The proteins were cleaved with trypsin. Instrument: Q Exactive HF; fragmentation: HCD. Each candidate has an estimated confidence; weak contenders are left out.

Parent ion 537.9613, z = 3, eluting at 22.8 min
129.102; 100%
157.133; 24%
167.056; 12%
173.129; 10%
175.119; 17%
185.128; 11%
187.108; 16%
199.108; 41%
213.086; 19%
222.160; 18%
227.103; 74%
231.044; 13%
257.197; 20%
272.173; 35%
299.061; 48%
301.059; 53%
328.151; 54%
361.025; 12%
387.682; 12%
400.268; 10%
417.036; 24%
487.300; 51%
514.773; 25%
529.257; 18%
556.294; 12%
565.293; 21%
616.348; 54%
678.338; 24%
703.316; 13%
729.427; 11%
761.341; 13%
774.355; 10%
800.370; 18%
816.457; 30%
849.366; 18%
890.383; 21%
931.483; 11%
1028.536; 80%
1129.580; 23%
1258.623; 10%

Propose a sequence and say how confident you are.
#1 KKPETPDSLESKPR (0.99)

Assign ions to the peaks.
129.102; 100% [b2^2+]
157.133; 24% [?]
167.056; 12% [?]
173.129; 10% [?]
175.119; 17% [y1]
185.128; 11% [?]
187.108; 16% [?]
199.108; 41% [internal TP]
213.086; 19% [internal PD]
222.160; 18% [?]
227.103; 74% [internal PE]
231.044; 13% [?]
257.197; 20% [b2]
272.173; 35% [y2]
299.061; 48% [?]
301.059; 53% [?]
328.151; 54% [internal PET]
361.025; 12% [?]
387.682; 12% [?]
400.268; 10% [y3]
417.036; 24% [?]
487.300; 51% [y4]
514.773; 25% [y9^2+]
529.257; 18% [?]
556.294; 12% [y10-H2O^2+]
565.293; 21% [y10^2+]
616.348; 54% [y5]
678.338; 24% [y12^2+]
703.316; 13% [?]
729.427; 11% [y6]
761.341; 13% [?]
774.355; 10% [?]
800.370; 18% [?]
816.457; 30% [y7]
849.366; 18% [?]
890.383; 21% [?]
931.483; 11% [y8]
1028.536; 80% [y9]
1129.580; 23% [y10]
1258.623; 10% [y11]